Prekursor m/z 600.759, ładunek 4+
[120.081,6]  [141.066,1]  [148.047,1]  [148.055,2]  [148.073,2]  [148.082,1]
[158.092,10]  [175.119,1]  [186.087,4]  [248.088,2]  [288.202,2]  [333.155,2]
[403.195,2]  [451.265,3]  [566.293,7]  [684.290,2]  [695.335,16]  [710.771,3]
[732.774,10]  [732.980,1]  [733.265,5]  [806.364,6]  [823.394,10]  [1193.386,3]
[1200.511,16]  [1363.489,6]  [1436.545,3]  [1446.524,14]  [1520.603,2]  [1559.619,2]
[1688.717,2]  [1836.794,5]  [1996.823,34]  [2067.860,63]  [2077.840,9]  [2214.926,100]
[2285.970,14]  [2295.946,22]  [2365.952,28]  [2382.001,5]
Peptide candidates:
#1 NAFAC[Carbamidomethyl]FDEEAIGTIQEDYLR + a calcium ion in place of two protons (+37.947 Da) (site open) - fairly high
Observed mass: 2399.007 Da
Matched peaks:
[120.081,6][F immonium]  [141.066,1][?]  [148.047,1][?]  [148.055,2][?]  [148.073,2][?]  [148.082,1][?]
[158.092,10][a2]  [175.119,1][y1]  [186.087,4][b2]  [248.088,2][?]  [288.202,2][y2]  [333.155,2][b3]
[403.195,2][y6-H2O 2+]  [451.265,3][y3]  [566.293,7][y4]  [684.290,2][?]  [695.335,16][y5]  [710.771,3][?]
[732.774,10][?]  [732.980,1][?]  [733.265,5][?]  [806.364,6][y6-NH3]  [823.394,10][y6]  [1193.386,3][b10]
[1200.511,16][precursor 2+]  [1363.489,6][b12]  [1436.545,3][?]  [1446.524,14][b13-H2O]  [1520.603,2][?]  [1559.619,2][b14-H2O]
[1688.717,2][?]  [1836.794,5][y15]  [1996.823,34][y16]  [2067.860,63][y17]  [2077.840,9][?]  [2214.926,100][y18]
[2285.970,14][y19]  [2295.946,22][?]  [2365.952,28][?]  [2382.001,5][?]

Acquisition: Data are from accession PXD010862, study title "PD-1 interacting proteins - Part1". Organism of origin: Mus musculus. The sample: material: CD4+ effector T cells; extract: Strep-Tactin affinity purification of PD-1 complexes. Protease used: trypsin. The instrument used was Orbitrap Fusion Lumos. Note that fragments of known charge are reported as if singly charged.